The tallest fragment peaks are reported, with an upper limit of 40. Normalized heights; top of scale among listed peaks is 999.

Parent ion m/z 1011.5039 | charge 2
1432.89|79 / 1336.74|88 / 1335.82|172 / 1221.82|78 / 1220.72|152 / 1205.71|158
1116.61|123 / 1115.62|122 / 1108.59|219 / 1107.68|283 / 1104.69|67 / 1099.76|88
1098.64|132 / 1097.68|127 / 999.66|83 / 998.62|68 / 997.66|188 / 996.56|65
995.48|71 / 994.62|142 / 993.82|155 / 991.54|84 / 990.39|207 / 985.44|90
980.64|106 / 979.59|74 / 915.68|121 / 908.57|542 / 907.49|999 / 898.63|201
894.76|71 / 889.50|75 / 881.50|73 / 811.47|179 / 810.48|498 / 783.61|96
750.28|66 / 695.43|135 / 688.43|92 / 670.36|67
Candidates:
1. MNTLNLDIVTPN(+0.98)GSVYNR: 85%
Molecular formula: C86H140N24O30S
Error: +2.2 ppm
Bond coverage: 6 of 17
Peak identities:
1432.89|79 = unassigned / 1336.74|88 = y12+i / 1335.82|172 = y12 / 1221.82|78 = y11+i / 1220.72|152 = y11 / 1205.71|158 = unassigned
1116.61|123 = unassigned / 1115.62|122 = b10 / 1108.59|219 = y10+i / 1107.68|283 = y10 / 1104.69|67 = unassigned / 1099.76|88 = b10-NH3+i
1098.64|132 = b10-NH3 / 1097.68|127 = b10-H2O / 999.66|83 = unassigned / 998.62|68 = b9-NH3+i / 997.66|188 = b9-NH3 / 996.56|65 = unassigned
995.48|71 = unassigned / 994.62|142 = unassigned / 993.82|155 = unassigned / 991.54|84 = unassigned / 990.39|207 = unassigned / 985.44|90 = unassigned
980.64|106 = unassigned / 979.59|74 = unassigned / 915.68|121 = b8 / 908.57|542 = y8+i / 907.49|999 = y8 / 898.63|201 = b8-NH3
894.76|71 = unassigned / 889.50|75 = y8-H2O / 881.50|73 = unassigned / 811.47|179 = y7+i / 810.48|498 = y7 / 783.61|96 = unassigned
750.28|66 = unassigned / 695.43|135 = y6 / 688.43|92 = unassigned / 670.36|67 = b6-NH3

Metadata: The sample originates from Staphylococcus aureus subsp. aureus str. Newman. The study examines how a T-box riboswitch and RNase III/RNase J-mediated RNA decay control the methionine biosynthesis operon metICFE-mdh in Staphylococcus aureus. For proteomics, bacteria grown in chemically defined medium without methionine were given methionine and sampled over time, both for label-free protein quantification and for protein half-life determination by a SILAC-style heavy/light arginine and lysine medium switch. Protease for the digest: trypsin. Tandem mass spectra were obtained by CID. Expect fragment mass errors of up to 0.5 m/z.